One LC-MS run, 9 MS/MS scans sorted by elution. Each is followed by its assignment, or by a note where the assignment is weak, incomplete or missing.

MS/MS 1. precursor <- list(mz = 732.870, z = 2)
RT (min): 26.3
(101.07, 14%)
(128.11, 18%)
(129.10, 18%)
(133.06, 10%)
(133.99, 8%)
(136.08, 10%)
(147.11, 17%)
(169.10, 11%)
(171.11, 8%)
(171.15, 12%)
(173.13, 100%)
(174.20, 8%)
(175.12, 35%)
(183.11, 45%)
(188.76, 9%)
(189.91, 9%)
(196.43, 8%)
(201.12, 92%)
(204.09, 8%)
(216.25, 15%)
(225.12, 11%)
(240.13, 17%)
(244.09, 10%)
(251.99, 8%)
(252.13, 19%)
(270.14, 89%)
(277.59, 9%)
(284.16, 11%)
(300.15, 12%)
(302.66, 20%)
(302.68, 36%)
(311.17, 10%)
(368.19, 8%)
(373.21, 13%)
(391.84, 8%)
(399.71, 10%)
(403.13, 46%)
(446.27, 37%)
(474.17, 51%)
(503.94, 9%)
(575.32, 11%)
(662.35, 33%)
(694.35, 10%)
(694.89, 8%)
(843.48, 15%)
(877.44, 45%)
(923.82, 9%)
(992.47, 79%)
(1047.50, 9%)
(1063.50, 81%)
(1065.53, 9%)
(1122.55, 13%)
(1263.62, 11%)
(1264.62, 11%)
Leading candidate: VTSLADNTSEGTLR picked at isotope +1 (99%)
Ion assignments:
(101.07, 14%) unknown
(128.11, 18%) unknown
(129.10, 18%) unknown
(133.06, 10%) unknown
(133.99, 8%) unknown
(136.08, 10%) unknown
(147.11, 17%) unknown
(169.10, 11%) unknown
(171.11, 8%) unknown
(171.15, 12%) unknown
(173.13, 100%) a(2)
(174.20, 8%) unknown
(175.12, 35%) y(1)
(183.11, 45%) b(2)-H2O
(188.76, 9%) unknown
(189.91, 9%) unknown
(196.43, 8%) unknown
(201.12, 92%) b(2)
(204.09, 8%) unknown
(216.25, 15%) unknown
(225.12, 11%) unknown
(240.13, 17%) unknown
(244.09, 10%) unknown
(251.99, 8%) unknown
(252.13, 19%) unknown
(270.14, 89%) b(3)-H2O
(277.59, 9%) unknown
(284.16, 11%) unknown
(300.15, 12%) int LAD
(302.66, 20%) unknown
(302.68, 36%) unknown
(311.17, 10%) unknown
(368.19, 8%) unknown
(373.21, 13%) int TSLA
(391.84, 8%) unknown
(399.71, 10%) unknown
(403.13, 46%) unknown
(446.27, 37%) y(4)
(474.17, 51%) unknown
(503.94, 9%) unknown
(575.32, 11%) y(5)
(662.35, 33%) y(6)
(694.35, 10%) unknown
(694.89, 8%) unknown
(843.48, 15%) unknown
(877.44, 45%) y(8)
(923.82, 9%) unknown
(992.47, 79%) y(9)
(1047.50, 9%) unknown
(1063.50, 81%) y(10)
(1065.53, 9%) unknown
(1122.55, 13%) unknown
(1263.62, 11%) y(12)
(1264.62, 11%) y(12) M+1

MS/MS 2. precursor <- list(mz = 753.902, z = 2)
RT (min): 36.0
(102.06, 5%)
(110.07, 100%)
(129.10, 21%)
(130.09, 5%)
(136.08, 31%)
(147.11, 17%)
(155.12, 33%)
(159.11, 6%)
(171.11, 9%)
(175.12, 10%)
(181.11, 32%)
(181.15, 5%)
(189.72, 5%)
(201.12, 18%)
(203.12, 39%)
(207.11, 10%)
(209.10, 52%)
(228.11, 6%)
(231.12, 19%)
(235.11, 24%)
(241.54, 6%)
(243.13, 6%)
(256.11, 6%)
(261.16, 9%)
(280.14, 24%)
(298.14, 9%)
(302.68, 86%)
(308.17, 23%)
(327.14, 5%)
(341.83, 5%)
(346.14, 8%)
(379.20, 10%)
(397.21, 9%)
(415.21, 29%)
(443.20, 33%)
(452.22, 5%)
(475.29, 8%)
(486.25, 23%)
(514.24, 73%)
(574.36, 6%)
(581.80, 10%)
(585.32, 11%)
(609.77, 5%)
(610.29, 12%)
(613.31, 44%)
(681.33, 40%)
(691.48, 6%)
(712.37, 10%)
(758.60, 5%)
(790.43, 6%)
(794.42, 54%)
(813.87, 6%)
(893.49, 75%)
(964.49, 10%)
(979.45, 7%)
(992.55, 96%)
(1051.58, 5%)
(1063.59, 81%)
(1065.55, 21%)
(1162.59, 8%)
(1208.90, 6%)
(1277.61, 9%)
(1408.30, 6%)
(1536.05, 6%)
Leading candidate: YAAHAVVLATGGYGR picked at isotope +1 (99%)
Ion assignments:
(102.06, 5%) unknown
(110.07, 100%) H immonium
(129.10, 21%) unknown
(130.09, 5%) unknown
(136.08, 31%) Y immonium
(147.11, 17%) unknown
(155.12, 33%) unknown
(159.11, 6%) unknown
(171.11, 9%) int AV
(175.12, 10%) y(1)
(181.11, 32%) int AH-CO
(181.15, 5%) unknown
(189.72, 5%) unknown
(201.12, 18%) unknown
(203.12, 39%) unknown
(207.11, 10%) a(2)
(209.10, 52%) int AH
(228.11, 6%) unknown
(231.12, 19%) unknown
(235.11, 24%) b(2)
(241.54, 6%) unknown
(243.13, 6%) unknown
(256.11, 6%) unknown
(261.16, 9%) unknown
(280.14, 24%) int AAH
(298.14, 9%) unknown
(302.68, 86%) unknown
(308.17, 23%) int HAV
(327.14, 5%) unknown
(341.83, 5%) unknown
(346.14, 8%) unknown
(379.20, 10%) unknown
(397.21, 9%) unknown
(415.21, 29%) a(4)
(443.20, 33%) b(4)
(452.22, 5%) y(4)
(475.29, 8%) unknown
(486.25, 23%) a(5)
(514.24, 73%) b(5)
(574.36, 6%) unknown
(581.80, 10%) unknown
(585.32, 11%) a(6)
(609.77, 5%) unknown
(610.29, 12%) y(6)
(613.31, 44%) b(6)
(681.33, 40%) y(7)
(691.48, 6%) unknown
(712.37, 10%) b(7)
(758.60, 5%) unknown
(790.43, 6%) unknown
(794.42, 54%) y(8)
(813.87, 6%) unknown
(893.49, 75%) y(9)
(964.49, 10%) unknown
(979.45, 7%) unknown
(992.55, 96%) y(10)
(1051.58, 5%) unknown
(1063.59, 81%) y(11)
(1065.55, 21%) unknown
(1162.59, 8%) unknown
(1208.90, 6%) unknown
(1277.61, 9%) unknown
(1408.30, 6%) unknown
(1536.05, 6%) unknown

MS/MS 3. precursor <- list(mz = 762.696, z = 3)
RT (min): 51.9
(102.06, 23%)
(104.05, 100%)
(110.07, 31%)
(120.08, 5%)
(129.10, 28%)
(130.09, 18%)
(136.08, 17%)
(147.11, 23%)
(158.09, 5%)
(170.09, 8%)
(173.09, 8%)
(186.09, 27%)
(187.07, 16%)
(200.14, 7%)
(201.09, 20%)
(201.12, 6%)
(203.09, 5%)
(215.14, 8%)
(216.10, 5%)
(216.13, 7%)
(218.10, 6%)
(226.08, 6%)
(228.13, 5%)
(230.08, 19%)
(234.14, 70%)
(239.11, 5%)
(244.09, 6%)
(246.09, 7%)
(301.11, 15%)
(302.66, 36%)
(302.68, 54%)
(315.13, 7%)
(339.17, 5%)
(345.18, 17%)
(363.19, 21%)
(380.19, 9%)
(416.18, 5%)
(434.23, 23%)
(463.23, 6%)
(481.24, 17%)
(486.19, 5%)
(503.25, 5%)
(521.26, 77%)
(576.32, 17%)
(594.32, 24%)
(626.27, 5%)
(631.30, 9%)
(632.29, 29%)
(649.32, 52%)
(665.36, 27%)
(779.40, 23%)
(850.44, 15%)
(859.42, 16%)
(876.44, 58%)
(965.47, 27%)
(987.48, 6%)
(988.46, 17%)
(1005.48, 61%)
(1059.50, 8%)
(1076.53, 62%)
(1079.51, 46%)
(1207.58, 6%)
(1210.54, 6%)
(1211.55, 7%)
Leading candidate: LEHTIANADNTAEN[+0.9840]LQASESR picked at isotope +1 (55%); else LEHTIANADNTAENLQ[+0.9840]ASESR picked at isotope +1 (20%); else LEHTIANADNTAENLQASESR picked at isotope +2 (5%); else LEHTIANADN[+0.9840]TAENLQASESR picked at isotope +1 (5%)
The 1 Da shift has two readings: isotope or deamidation.
Ion assignments, assuming the first:
(102.06, 23%) E immonium
(104.05, 100%) unknown
(110.07, 31%) H immonium
(120.08, 5%) unknown
(129.10, 28%) unknown
(130.09, 18%) unknown
(136.08, 17%) unknown
(147.11, 23%) unknown
(158.09, 5%) y(1)-NH3
(170.09, 8%) unknown
(173.09, 8%) unknown
(186.09, 27%) unknown
(187.07, 16%) unknown
(200.14, 7%) unknown
(201.09, 20%) unknown
(201.12, 6%) unknown
(203.09, 5%) unknown
(215.14, 8%) a(2)
(216.10, 5%) unknown
(216.13, 7%) unknown
(218.10, 6%) unknown
(226.08, 6%) unknown
(228.13, 5%) unknown
(230.08, 19%) unknown
(234.14, 70%) unknown
(239.11, 5%) unknown
(244.09, 6%) unknown
(246.09, 7%) unknown
(301.11, 15%) unknown
(302.66, 36%) unknown
(302.68, 54%) unknown
(315.13, 7%) unknown
(339.17, 5%) y(6)^2
(345.18, 17%) unknown
(363.19, 21%) unknown
(380.19, 9%) b(3)
(416.18, 5%) unknown
(434.23, 23%) unknown
(463.23, 6%) b(4)-H2O
(481.24, 17%) b(4)
(486.19, 5%) unknown
(503.25, 5%) unknown
(521.26, 77%) unknown
(576.32, 17%) b(5)-H2O
(594.32, 24%) b(5)
(626.27, 5%) unknown
(631.30, 9%) unknown
(632.29, 29%) unknown
(649.32, 52%) unknown
(665.36, 27%) b(6)
(779.40, 23%) b(7)
(850.44, 15%) b(8)
(859.42, 16%) unknown
(876.44, 58%) unknown
(965.47, 27%) b(9)
(987.48, 6%) unknown
(988.46, 17%) unknown
(1005.48, 61%) unknown
(1059.50, 8%) unknown
(1076.53, 62%) unknown
(1079.51, 46%) b(10)
(1207.58, 6%) unknown
(1210.54, 6%) unknown
(1211.55, 7%) unknown

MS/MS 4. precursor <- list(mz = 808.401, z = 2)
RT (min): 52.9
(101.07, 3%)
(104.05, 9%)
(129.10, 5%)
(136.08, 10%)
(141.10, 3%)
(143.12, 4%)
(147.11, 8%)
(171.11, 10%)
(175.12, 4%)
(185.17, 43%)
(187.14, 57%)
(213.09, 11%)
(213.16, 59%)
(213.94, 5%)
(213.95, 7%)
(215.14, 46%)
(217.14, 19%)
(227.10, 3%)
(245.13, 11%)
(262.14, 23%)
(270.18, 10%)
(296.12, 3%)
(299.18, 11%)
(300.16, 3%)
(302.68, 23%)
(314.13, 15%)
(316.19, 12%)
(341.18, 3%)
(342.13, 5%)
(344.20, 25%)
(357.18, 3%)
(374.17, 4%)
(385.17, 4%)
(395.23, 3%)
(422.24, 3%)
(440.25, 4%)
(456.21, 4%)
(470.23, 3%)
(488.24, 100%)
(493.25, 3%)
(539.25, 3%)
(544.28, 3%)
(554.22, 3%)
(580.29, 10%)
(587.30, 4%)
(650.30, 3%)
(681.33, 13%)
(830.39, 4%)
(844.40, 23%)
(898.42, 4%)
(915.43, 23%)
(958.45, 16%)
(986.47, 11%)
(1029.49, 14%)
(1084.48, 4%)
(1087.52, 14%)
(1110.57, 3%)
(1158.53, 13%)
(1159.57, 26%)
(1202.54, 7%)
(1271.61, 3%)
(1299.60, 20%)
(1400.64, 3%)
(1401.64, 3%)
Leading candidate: VIMIEAGANEVPEDK picked at isotope +1 (90%)
Ion assignments:
(101.07, 3%) unknown
(104.05, 9%) M immonium
(129.10, 5%) y(1)-H2O
(136.08, 10%) unknown
(141.10, 3%) unknown
(143.12, 4%) unknown
(147.11, 8%) y(1)
(171.11, 10%) unknown
(175.12, 4%) unknown
(185.17, 43%) a(2)
(187.14, 57%) unknown
(213.09, 11%) unknown
(213.16, 59%) b(2)
(213.94, 5%) unknown
(213.95, 7%) unknown
(215.14, 46%) unknown
(217.14, 19%) int IM-CO
(227.10, 3%) int PE
(245.13, 11%) int IM
(262.14, 23%) y(2)
(270.18, 10%) unknown
(296.12, 3%) unknown
(299.18, 11%) unknown
(300.16, 3%) unknown
(302.68, 23%) unknown
(314.13, 15%) unknown
(316.19, 12%) unknown
(341.18, 3%) unknown
(342.13, 5%) int PED
(344.20, 25%) b(3)
(357.18, 3%) unknown
(374.17, 4%) int MIE
(385.17, 4%) unknown
(395.23, 3%) unknown
(422.24, 3%) unknown
(440.25, 4%) unknown
(456.21, 4%) unknown
(470.23, 3%) y(4)-H2O
(488.24, 100%) y(4)
(493.25, 3%) unknown
(539.25, 3%) unknown
(544.28, 3%) unknown
(554.22, 3%) unknown
(580.29, 10%) unknown
(587.30, 4%) y(5)
(650.30, 3%) unknown
(681.33, 13%) unknown
(830.39, 4%) y(7)
(844.40, 23%) unknown
(898.42, 4%) unknown
(915.43, 23%) unknown
(958.45, 16%) y(9)
(986.47, 11%) unknown
(1029.49, 14%) y(10)
(1084.48, 4%) unknown
(1087.52, 14%) unknown
(1110.57, 3%) unknown
(1158.53, 13%) y(11)
(1159.57, 26%) unknown
(1202.54, 7%) unknown
(1271.61, 3%) y(12)
(1299.60, 20%) unknown
(1400.64, 3%) unknown
(1401.64, 3%) unknown

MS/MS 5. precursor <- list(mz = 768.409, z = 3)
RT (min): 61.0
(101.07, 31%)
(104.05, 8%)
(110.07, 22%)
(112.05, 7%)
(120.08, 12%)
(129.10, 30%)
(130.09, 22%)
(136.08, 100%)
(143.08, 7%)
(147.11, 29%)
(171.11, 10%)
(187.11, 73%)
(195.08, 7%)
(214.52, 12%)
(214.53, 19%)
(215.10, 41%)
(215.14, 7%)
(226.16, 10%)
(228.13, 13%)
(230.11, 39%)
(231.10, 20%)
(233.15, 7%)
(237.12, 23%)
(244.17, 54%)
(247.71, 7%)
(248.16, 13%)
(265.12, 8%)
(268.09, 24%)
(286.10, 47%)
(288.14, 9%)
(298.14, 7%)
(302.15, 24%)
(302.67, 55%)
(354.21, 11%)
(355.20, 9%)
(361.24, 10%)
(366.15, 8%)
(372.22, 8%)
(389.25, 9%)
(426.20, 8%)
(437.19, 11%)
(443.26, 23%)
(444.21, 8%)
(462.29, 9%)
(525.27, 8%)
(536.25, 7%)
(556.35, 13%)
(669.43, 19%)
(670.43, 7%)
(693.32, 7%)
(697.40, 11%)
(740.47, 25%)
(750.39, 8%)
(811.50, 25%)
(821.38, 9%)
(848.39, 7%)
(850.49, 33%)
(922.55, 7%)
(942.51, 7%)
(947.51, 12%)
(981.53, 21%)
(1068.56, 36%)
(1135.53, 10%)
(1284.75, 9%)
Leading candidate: DVTQVPTHEEVQQAALIAQPK picked at isotope +1 (95%)
Ion assignments:
(101.07, 31%) Q immonium
(104.05, 8%) unknown
(110.07, 22%) H immonium
(112.05, 7%) unknown
(120.08, 12%) unknown
(129.10, 30%) y(1)-H2O
(130.09, 22%) y(1)-NH3
(136.08, 100%) unknown
(143.08, 7%) unknown
(147.11, 29%) y(1)
(171.11, 10%) unknown
(187.11, 73%) a(2)
(195.08, 7%) unknown
(214.52, 12%) unknown
(214.53, 19%) unknown
(215.10, 41%) b(2)
(215.14, 7%) unknown
(226.16, 10%) y(2)-H2O
(228.13, 13%) unknown
(230.11, 39%) unknown
(231.10, 20%) unknown
(233.15, 7%) unknown
(237.12, 23%) unknown
(244.17, 54%) y(2)
(247.71, 7%) unknown
(248.16, 13%) unknown
(265.12, 8%) unknown
(268.09, 24%) unknown
(286.10, 47%) unknown
(288.14, 9%) unknown
(298.14, 7%) b(3)-H2O
(302.15, 24%) unknown
(302.67, 55%) unknown
(354.21, 11%) y(3)-H2O
(355.20, 9%) y(3)-NH3
(361.24, 10%) unknown
(366.15, 8%) unknown
(372.22, 8%) y(3)
(389.25, 9%) unknown
(426.20, 8%) b(4)-H2O
(437.19, 11%) unknown
(443.26, 23%) y(4)
(444.21, 8%) b(4)
(462.29, 9%) unknown
(525.27, 8%) b(5)-H2O
(536.25, 7%) unknown
(556.35, 13%) y(5)
(669.43, 19%) y(6)
(670.43, 7%) unknown
(693.32, 7%) int PTHEEV
(697.40, 11%) unknown
(740.47, 25%) y(7)
(750.39, 8%) unknown
(811.50, 25%) y(8)
(821.38, 9%) unknown
(848.39, 7%) unknown
(850.49, 33%) unknown
(922.55, 7%) y(9)-NH3
(942.51, 7%) unknown
(947.51, 12%) unknown
(981.53, 21%) unknown
(1068.56, 36%) unknown
(1135.53, 10%) unknown
(1284.75, 9%) unknown

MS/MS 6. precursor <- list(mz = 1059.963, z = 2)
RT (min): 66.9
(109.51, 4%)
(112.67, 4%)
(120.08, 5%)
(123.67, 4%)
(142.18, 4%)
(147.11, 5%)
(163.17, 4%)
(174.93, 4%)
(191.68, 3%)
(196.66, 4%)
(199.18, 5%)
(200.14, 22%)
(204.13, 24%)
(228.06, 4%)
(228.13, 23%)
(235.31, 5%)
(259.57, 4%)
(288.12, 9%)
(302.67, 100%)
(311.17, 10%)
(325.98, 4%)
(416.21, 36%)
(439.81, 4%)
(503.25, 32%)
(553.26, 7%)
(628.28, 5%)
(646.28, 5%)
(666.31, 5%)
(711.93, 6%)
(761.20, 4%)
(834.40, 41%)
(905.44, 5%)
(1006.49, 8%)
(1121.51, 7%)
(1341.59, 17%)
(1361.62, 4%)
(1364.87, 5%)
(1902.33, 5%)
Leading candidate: NLTEGMMGYDTAPAYSPDGK picked at isotope +1 (99%)
Ion assignments:
(109.51, 4%) unknown
(112.67, 4%) unknown
(120.08, 5%) unknown
(123.67, 4%) unknown
(142.18, 4%) unknown
(147.11, 5%) y(1)
(163.17, 4%) unknown
(174.93, 4%) unknown
(191.68, 3%) unknown
(196.66, 4%) unknown
(199.18, 5%) unknown
(200.14, 22%) a(2)
(204.13, 24%) y(2)
(228.06, 4%) unknown
(228.13, 23%) b(2)
(235.31, 5%) unknown
(259.57, 4%) unknown
(288.12, 9%) int TEG
(302.67, 100%) unknown
(311.17, 10%) b(3)-H2O
(325.98, 4%) unknown
(416.21, 36%) y(4)
(439.81, 4%) unknown
(503.25, 32%) y(5)
(553.26, 7%) unknown
(628.28, 5%) b(6)-H2O
(646.28, 5%) b(6)
(666.31, 5%) y(6)
(711.93, 6%) unknown
(761.20, 4%) unknown
(834.40, 41%) y(8)
(905.44, 5%) y(9)
(1006.49, 8%) y(10)
(1121.51, 7%) y(11)
(1341.59, 17%) y(13)
(1361.62, 4%) unknown
(1364.87, 5%) unknown
(1902.33, 5%) unknown

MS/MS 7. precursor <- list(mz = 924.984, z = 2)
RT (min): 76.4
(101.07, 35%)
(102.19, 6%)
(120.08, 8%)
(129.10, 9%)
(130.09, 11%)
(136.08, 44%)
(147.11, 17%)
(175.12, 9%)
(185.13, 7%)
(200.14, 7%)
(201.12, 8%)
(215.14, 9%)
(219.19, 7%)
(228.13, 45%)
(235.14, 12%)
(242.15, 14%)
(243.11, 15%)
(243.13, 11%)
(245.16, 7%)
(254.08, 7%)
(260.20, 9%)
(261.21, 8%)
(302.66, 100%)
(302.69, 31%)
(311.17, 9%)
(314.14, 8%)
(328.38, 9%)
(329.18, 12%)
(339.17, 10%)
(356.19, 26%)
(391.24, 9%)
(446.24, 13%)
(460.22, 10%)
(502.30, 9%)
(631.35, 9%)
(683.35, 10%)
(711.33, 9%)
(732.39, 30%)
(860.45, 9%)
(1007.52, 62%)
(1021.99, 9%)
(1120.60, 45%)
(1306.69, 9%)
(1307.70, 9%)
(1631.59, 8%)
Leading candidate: LNQADSVIFQTENQLK picked at isotope +1 (99%)
Ion assignments:
(101.07, 35%) Q immonium
(102.19, 6%) unknown
(120.08, 8%) F immonium
(129.10, 9%) y(1)-H2O
(130.09, 11%) y(1)-NH3
(136.08, 44%) unknown
(147.11, 17%) y(1)
(175.12, 9%) unknown
(185.13, 7%) unknown
(200.14, 7%) a(2)
(201.12, 8%) unknown
(215.14, 9%) unknown
(219.19, 7%) unknown
(228.13, 45%) b(2)
(235.14, 12%) unknown
(242.15, 14%) int QL
(243.11, 15%) int NQ
(243.13, 11%) unknown
(245.16, 7%) unknown
(254.08, 7%) unknown
(260.20, 9%) y(2)
(261.21, 8%) unknown
(302.66, 100%) unknown
(302.69, 31%) unknown
(311.17, 9%) unknown
(314.14, 8%) int NQA
(328.38, 9%) unknown
(329.18, 12%) unknown
(339.17, 10%) b(3)-NH3
(356.19, 26%) b(3)
(391.24, 9%) unknown
(446.24, 13%) unknown
(460.22, 10%) unknown
(502.30, 9%) y(4)
(631.35, 9%) y(5)
(683.35, 10%) unknown
(711.33, 9%) b(7)-NH3
(732.39, 30%) y(6)
(860.45, 9%) y(7)
(1007.52, 62%) y(8)
(1021.99, 9%) unknown
(1120.60, 45%) y(9)
(1306.69, 9%) y(11)
(1307.70, 9%) unknown
(1631.59, 8%) unknown

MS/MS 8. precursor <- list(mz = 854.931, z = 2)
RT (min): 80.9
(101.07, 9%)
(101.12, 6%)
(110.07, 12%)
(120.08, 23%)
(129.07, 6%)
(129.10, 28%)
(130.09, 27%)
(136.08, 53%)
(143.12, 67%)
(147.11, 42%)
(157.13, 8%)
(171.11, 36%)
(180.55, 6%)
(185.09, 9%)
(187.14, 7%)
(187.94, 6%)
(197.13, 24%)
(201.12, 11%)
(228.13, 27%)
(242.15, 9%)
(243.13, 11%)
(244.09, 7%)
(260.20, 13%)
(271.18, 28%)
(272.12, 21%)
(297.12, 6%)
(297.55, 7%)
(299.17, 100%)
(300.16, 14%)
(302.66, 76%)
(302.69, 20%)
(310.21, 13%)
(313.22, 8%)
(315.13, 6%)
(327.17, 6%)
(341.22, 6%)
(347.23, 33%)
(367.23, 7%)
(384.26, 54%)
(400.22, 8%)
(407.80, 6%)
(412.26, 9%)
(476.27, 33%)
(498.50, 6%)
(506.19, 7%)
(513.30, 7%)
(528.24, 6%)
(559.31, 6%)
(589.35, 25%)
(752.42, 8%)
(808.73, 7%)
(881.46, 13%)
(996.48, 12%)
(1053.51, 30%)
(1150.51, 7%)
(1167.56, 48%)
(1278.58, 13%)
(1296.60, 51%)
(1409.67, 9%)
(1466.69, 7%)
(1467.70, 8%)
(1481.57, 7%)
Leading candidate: AGIGIENGDEYLESIK picked at isotope +1 (99%)
Ion assignments:
(101.07, 9%) a(2)
(101.12, 6%) unknown
(110.07, 12%) unknown
(120.08, 23%) unknown
(129.07, 6%) b(2)
(129.10, 28%) y(1)-H2O
(130.09, 27%) y(1)-NH3
(136.08, 53%) Y immonium
(143.12, 67%) int GI-CO
(147.11, 42%) y(1)
(157.13, 8%) unknown
(171.11, 36%) int GI
(180.55, 6%) unknown
(185.09, 9%) unknown
(187.14, 7%) unknown
(187.94, 6%) unknown
(197.13, 24%) unknown
(201.12, 11%) int SI
(228.13, 27%) int GIG
(242.15, 9%) b(3)
(243.13, 11%) int IE
(244.09, 7%) int EN
(260.20, 13%) y(2)
(271.18, 28%) a(4)
(272.12, 21%) unknown
(297.12, 6%) unknown
(297.55, 7%) unknown
(299.17, 100%) b(4)
(300.16, 14%) int GIE
(302.66, 76%) unknown
(302.69, 20%) unknown
(310.21, 13%) unknown
(313.22, 8%) unknown
(315.13, 6%) unknown
(327.17, 6%) unknown
(341.22, 6%) int GIGI
(347.23, 33%) y(3)
(367.23, 7%) unknown
(384.26, 54%) a(5)
(400.22, 8%) unknown
(407.80, 6%) unknown
(412.26, 9%) b(5)
(476.27, 33%) y(4)
(498.50, 6%) unknown
(506.19, 7%) unknown
(513.30, 7%) unknown
(528.24, 6%) unknown
(559.31, 6%) unknown
(589.35, 25%) y(5)
(752.42, 8%) y(6)
(808.73, 7%) unknown
(881.46, 13%) y(7)
(996.48, 12%) y(8)
(1053.51, 30%) y(9)
(1150.51, 7%) y(10)-NH3
(1167.56, 48%) y(10)
(1278.58, 13%) y(11)-H2O
(1296.60, 51%) y(11)
(1409.67, 9%) y(12)
(1466.69, 7%) y(13)
(1467.70, 8%) y(13) M+1
(1481.57, 7%) unknown

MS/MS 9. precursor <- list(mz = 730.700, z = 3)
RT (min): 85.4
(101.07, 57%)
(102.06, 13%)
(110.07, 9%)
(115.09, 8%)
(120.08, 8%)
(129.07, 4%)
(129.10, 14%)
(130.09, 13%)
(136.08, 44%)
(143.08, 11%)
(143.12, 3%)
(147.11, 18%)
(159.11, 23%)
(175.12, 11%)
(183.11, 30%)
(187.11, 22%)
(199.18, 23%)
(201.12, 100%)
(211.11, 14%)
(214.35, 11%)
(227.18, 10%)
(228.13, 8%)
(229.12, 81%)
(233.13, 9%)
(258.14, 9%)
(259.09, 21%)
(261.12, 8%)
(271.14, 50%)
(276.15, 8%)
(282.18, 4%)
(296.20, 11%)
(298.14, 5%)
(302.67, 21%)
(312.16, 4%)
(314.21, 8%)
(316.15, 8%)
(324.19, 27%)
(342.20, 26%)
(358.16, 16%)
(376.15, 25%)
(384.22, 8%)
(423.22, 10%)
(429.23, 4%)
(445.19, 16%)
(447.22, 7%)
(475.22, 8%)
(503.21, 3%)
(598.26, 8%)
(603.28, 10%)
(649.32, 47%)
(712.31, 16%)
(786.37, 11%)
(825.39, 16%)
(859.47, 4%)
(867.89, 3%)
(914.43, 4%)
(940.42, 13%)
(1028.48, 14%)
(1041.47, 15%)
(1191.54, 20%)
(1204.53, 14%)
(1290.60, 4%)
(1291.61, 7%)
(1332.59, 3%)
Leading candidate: EVLLSVEEVYNQHPEFEK picked at isotope +1 (99%)
Ion assignments:
(101.07, 57%) Q immonium
(102.06, 13%) a(1)
(110.07, 9%) H immonium
(115.09, 8%) unknown
(120.08, 8%) F immonium
(129.07, 4%) unknown
(129.10, 14%) y(1)-H2O
(130.09, 13%) y(1)-NH3
(136.08, 44%) Y immonium
(143.08, 11%) unknown
(143.12, 3%) unknown
(147.11, 18%) y(1)
(159.11, 23%) int SV-CO
(175.12, 11%) unknown
(183.11, 30%) unknown
(187.11, 22%) int SV
(199.18, 23%) int LL-CO
(201.12, 100%) a(2)
(211.11, 14%) b(2)-H2O
(214.35, 11%) unknown
(227.18, 10%) int LL
(228.13, 8%) unknown
(229.12, 81%) b(2)
(233.13, 9%) unknown
(258.14, 9%) y(2)-H2O
(259.09, 21%) int EE
(261.12, 8%) unknown
(271.14, 50%) unknown
(276.15, 8%) y(2)
(282.18, 4%) unknown
(296.20, 11%) unknown
(298.14, 5%) int SVE-H2O
(302.67, 21%) unknown
(312.16, 4%) unknown
(314.21, 8%) a(3)
(316.15, 8%) int SVE
(324.19, 27%) b(3)-H2O
(342.20, 26%) b(3)
(358.16, 16%) int VEE
(376.15, 25%) unknown
(384.22, 8%) unknown
(423.22, 10%) y(3)
(429.23, 4%) int LSVE
(445.19, 16%) int SVEE
(447.22, 7%) unknown
(475.22, 8%) unknown
(503.21, 3%) int PEFE
(598.26, 8%) unknown
(603.28, 10%) unknown
(649.32, 47%) y(5)
(712.31, 16%) unknown
(786.37, 11%) y(6)
(825.39, 16%) unknown
(859.47, 4%) unknown
(867.89, 3%) y(14)^2
(914.43, 4%) y(7)
(940.42, 13%) unknown
(1028.48, 14%) y(8)
(1041.47, 15%) unknown
(1191.54, 20%) y(9)
(1204.53, 14%) unknown
(1290.60, 4%) y(10)
(1291.61, 7%) y(10) M+1
(1332.59, 3%) unknown

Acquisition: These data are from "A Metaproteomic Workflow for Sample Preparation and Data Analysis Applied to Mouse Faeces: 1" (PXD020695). Sample conditions: organism: mouse gut metagenome; material: faeces. The digest was prepared with trypsin. Instrument: Q Exactive HF, HCD.